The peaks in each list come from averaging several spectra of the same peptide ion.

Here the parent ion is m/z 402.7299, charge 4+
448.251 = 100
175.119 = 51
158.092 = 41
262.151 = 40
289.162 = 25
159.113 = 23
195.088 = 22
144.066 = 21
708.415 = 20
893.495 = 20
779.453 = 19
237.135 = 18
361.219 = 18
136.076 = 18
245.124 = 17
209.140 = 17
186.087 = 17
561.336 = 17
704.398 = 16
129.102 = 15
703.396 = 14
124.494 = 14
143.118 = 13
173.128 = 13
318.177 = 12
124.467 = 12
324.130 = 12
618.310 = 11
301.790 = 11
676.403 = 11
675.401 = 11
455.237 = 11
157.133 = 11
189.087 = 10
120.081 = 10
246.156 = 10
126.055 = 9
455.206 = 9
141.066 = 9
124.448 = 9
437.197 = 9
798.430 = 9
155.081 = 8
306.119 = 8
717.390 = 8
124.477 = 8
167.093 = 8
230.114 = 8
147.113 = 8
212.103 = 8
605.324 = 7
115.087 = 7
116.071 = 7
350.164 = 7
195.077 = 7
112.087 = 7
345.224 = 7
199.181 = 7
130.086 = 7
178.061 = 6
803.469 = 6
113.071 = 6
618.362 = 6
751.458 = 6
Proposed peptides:
1. NAGIRPAVNPGISVSR: confident
Chemical formula: C68H118N24O21
Matched intensity: 43%
Bonds covered: 9 of 15
Source protein: ATP synthase subunit alpha (atpA, P0ABB0)
Protein positions: 361-376
Species: Escherichia coli
Stretches of unproven order: N1-A2, G3-V8
Fragment ions:
112.09  imm(R-NH3)
155.08  internal-PG
158.09  a2
175.12  y1
186.09  b2
212.10  internal-NP
245.12  y2-NH3
262.15  y2
361.22  y3
448.25  y4
561.34  y5
618.36  y6
703.40  y14-NH3++
717.39  b15++
751.46  a8
779.45  b8
893.50  b9

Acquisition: The sample material stems from Escherichia coli. Ions fragmented via HCD.